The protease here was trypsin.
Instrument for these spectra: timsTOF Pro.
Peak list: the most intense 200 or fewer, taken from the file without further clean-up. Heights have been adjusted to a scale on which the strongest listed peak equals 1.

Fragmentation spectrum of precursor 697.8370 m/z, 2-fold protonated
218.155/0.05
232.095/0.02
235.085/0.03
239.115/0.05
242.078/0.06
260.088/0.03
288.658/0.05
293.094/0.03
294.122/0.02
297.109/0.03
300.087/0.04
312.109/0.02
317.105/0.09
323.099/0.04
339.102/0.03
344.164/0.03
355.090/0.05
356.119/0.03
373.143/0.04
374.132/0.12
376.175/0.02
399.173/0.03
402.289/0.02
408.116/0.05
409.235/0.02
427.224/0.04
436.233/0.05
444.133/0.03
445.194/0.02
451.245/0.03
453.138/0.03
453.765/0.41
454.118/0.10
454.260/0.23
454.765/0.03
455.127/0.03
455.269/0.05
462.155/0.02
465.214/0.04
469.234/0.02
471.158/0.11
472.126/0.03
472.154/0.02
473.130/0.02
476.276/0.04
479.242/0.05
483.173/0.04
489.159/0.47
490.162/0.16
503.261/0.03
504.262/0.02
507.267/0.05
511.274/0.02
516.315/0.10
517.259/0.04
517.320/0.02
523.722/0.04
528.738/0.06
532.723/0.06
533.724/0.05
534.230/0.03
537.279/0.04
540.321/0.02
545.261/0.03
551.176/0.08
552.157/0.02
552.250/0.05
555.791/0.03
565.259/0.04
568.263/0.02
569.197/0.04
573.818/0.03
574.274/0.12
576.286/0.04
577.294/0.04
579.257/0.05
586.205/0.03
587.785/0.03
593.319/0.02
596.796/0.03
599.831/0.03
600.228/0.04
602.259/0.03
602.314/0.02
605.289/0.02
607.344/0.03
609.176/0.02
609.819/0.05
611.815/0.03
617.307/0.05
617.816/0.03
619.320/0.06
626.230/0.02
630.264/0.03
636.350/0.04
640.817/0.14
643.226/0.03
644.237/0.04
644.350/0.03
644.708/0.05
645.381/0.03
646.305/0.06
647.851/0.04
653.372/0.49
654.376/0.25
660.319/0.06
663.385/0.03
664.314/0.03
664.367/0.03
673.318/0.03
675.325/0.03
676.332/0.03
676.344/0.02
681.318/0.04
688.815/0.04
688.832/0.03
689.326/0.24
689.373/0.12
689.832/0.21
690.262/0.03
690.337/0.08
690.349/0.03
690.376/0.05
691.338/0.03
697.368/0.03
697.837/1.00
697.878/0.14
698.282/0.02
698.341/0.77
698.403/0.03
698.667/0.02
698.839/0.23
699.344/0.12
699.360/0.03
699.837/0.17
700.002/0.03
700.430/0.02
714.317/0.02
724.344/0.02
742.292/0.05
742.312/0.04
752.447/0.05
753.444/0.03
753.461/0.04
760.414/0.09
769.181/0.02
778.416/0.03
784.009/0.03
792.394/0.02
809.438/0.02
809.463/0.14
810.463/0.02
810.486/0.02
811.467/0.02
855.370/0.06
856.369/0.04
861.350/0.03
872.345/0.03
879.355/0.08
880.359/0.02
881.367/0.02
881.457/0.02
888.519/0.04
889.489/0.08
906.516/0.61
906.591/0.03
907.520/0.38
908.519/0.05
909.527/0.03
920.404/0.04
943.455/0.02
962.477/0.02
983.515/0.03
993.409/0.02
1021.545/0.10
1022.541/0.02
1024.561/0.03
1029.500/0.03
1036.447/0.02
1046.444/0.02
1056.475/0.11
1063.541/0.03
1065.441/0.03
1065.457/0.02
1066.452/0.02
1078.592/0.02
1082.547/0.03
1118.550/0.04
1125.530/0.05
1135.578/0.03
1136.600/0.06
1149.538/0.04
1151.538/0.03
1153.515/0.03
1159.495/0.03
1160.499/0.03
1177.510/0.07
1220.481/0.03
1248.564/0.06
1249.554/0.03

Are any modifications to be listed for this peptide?
The answer is no.

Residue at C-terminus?
Lysine, i.e. K.

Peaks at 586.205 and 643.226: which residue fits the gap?
Here the gap is 57.021, a match for glycine (G) with its residue mass of 57.021.

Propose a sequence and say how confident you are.
1. DGSNDPGVHNALAK, 0.99

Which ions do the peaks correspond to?
prec^2+ = 697.84, prec^2+ isotope = 698.34, y9 = 906.52, y6 = 653.37, b5 = 489.16, y9^2+ = 453.77, y9 isotope = 907.52, y6 isotope = 654.38, prec-NH3^2+ = 689.33, prec^2+ 2nd isotope = 698.84, prec-NH3^2+ isotope = 689.83, b5 isotope = 490.16, y8 = 809.46, b4 = 374.13, prec^2+ 3rd isotope = 699.34, y5 = 516.32, y10 = 1021.55, b9 = 879.36, y9-NH3 = 889.49, prec-NH3^2+ 2nd isotope = 690.34, b12 = 1177.51, b11^2+ = 532.72, b13 = 1248.56, b3-H2O = 242.08, b8 = 742.29, int. HNAL = 436.23, y9 2nd isotope = 908.52, y7 = 752.45, int. PGVHNA = 576.29, y11-NH3 = 1118.55, b11-H2O^2+ = 523.72, y6-NH3 = 636.35, prec-H2O^2+ = 688.83, y11 = 1135.58, b9-H2O = 861.35, y12^2+ = 611.82, b5-NH3 = 472.13, b4-H2O = 356.12, b3 = 260.09, b6 = 586.21, b7 = 643.23, y7 isotope = 753.44, b12-NH3 = 1160.50, b12-H2O = 1159.50, y9 3rd isotope = 909.53, a3 = 232.10, y8 isotope = 810.46, y8 2nd isotope = 811.47, b10 = 993.41, y5 isotope = 517.32, b9 isotope = 880.36, y10 isotope = 1022.54, y10^2+ = 511.27, b9 2nd isotope = 881.37, b11-H2O = 1046.44

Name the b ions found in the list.
b3, b4, b5, b6, b7, b8, b9, b10, b11, b12 and b13.